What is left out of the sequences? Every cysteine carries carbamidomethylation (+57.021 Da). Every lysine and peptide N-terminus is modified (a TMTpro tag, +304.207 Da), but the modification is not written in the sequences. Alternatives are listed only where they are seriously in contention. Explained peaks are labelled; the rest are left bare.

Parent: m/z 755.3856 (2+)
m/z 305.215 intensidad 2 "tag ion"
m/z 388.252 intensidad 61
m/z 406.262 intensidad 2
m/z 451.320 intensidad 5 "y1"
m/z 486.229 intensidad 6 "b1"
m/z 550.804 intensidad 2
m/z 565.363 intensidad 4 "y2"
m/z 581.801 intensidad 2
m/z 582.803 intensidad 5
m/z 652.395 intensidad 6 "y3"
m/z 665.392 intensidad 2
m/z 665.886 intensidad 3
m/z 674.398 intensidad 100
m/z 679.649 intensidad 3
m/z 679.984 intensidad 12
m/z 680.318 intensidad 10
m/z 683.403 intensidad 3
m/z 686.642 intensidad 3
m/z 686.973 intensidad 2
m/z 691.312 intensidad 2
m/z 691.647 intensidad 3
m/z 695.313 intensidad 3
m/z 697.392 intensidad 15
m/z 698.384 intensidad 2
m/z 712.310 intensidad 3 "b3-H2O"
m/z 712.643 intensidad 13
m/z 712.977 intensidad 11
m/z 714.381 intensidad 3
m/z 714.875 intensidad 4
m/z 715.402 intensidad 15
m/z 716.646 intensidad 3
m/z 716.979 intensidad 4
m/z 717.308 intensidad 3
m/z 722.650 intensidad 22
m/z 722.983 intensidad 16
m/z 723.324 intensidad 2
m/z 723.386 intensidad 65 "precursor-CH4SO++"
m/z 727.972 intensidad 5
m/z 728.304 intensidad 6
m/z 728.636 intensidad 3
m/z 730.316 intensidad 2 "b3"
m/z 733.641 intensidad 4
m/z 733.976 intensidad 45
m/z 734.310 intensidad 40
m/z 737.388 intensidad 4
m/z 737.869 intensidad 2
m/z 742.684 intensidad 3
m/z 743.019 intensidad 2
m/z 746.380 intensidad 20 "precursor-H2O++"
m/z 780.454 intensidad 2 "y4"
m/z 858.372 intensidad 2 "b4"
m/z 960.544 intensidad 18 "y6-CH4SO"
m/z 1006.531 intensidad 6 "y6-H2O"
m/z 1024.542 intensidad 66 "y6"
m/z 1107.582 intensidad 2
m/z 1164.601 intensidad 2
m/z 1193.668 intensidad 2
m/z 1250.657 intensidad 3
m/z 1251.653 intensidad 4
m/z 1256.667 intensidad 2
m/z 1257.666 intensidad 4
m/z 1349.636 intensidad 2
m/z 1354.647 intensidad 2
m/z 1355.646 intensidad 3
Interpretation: T(ph)PM(ox)QSNK, almost certain
Modifications: phosphorylation on T1 and oxidation on M3
Precursor error: +0.7 ppm
Backbone bonds with an ion: 5 of 6
Protein match: Protein HIRA (PF3D7_0501800, Q8I482)
Protein positions: 173-179
Observed mass: 1508.757 Da

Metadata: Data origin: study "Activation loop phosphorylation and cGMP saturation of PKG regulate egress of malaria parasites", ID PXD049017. This one is from Plasmodium falciparum 3D7. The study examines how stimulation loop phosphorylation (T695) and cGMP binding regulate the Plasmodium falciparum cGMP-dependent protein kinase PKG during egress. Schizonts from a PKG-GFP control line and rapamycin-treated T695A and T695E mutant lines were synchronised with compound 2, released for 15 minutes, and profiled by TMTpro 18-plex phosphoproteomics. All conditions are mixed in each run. Sample details: strain: 3D7; material: schizonts; treatment: compound 2 for 2 h then washout for 15 min; extract: phosphopeptides (SMOAC TiO2 and Fe-NTA), high pH reversed-phase fraction; tmt mix: PKG-GFP control, pkg T695A and pkg T695E lines (rapamycin treated), 3 biological x 2 technical replicates; fraction: 4. Proteins were subjected to digestion with trypsin. Instrument = Orbitrap Eclipse; fragmentation = CID.